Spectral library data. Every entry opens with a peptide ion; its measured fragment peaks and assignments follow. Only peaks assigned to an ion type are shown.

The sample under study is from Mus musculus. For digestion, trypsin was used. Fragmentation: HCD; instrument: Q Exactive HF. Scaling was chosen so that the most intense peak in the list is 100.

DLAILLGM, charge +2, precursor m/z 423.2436
150.058	57	y1+
189.067	6	y2-H2O+
201.123	100	a2+
207.080	37	y2+
229.118	35	b2+
298.213	18	internal LAI
300.154	11	b3+
320.161	6	y3+
385.245	8	a4+
413.239	43	b4+
ID confidence: firm, 99%

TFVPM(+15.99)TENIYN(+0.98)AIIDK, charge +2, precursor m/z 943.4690
120.081	25	immonium F
129.103	22	y1-H2O+
130.086	11	y1-NH3+
136.076	24	immonium Y
147.113	18	y1+
169.134	5	internal VP-CO
197.128	7	internal VP
200.140	7	internal NI-CO
216.099	5	internal EN-CO
221.129	100	a2+
228.134	6	internal NI
244.093	4	internal EN
244.130	5	y2-H2O+
245.096	32	internal PM(+15.99)
249.124	75	b2+
262.140	28	y2+
279.098	5	internal YN(+0.98)
346.143	9	internal PM(+15.99)T
375.224	24	y3+
475.189	6	internal PM(+15.99)TE
488.309	8	y4+
559.346	14	y5+
589.231	6	internal PM(+15.99)TEN
674.371	6	y6+
702.313	10	internal PM(+15.99)TENI
737.874	13	y13-CH4SO++
760.865	4	y13-H2O++
769.874	23	y13++
837.438	17	y7+
950.520	5	y8+
1064.562	6	y9+
1193.607	4	y10+
1294.653	11	y11+
1474.743	7	y13-CH4SO+
1538.737	6	y13+
ID confidence: firm, 99%

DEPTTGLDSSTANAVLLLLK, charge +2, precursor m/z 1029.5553
129.102	54	y1-H2O+
130.086	22	y1-NH3+
147.113	40	y1+
159.076	16	internal TG
171.112	54	internal GL
181.097	68	internal PT-H2O
199.108	81	internal PT
199.180	17	internal LL-CO
201.122	17	internal LD-CO
217.083	29	a2+
227.176	31	internal LL
229.117	15	internal LD
245.077	40	b2+
260.197	70	y2+
272.161	21	internal TGL
282.144	100	internal PTT-H2O
300.156	18	internal PTT
342.128	17	b3+
357.176	20	internal PTTG
373.281	70	y3+
425.167	22	b4-H2O+
443.180	17	b4+
470.262	26	internal PTTGL
486.366	38	y4+
526.215	16	b5-H2O+
599.448	49	y5+
698.513	20	y6+
883.599	31	y8+
907.514	39	y18++
1055.677	25	y10+
1142.710	27	y11+
1229.742	38	y12+
1344.763	85	y13+
1514.876	45	y15+
ID confidence: firm, 99%

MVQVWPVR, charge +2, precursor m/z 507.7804
159.092	29	immonium W
175.119	88	y1+
203.121	100	a2+
231.117	20	b2+
354.213	23	y3-NH3+
359.174	24	b3+
371.241	46	y3+
557.321	56	y4+
656.388	36	y5+
767.415	21	y6-NH3+
784.446	60	y6+
ID confidence: firm, 99%

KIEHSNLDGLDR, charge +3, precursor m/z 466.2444
143.118	9	internal GL-CO
158.092	7	y1-NH3+
171.113	7	internal GL
175.119	78	y1+
202.083	7	internal SN
225.098	9	internal HS
246.134	9	b4-NH3++
249.098	14	internal EH-H2O
267.108	24	internal EH
273.118	13	y2-NH3+
290.147	15	y2+
346.181	9	b6-H2O++
346.670	25	b6-NH3++
355.185	8	b6++
380.192	10	internal IEH
403.227	13	y3+
460.252	100	y4+
491.257	10	b4-NH3+
504.747	9	y9-H2O++
505.243	15	y9-NH3++
508.286	15	b4+
513.753	13	y9++
575.278	69	y5+
688.358	16	y6+
692.336	8	b6-NH3+
802.404	8	y7+
889.434	20	y8+
ID confidence: firm, 99%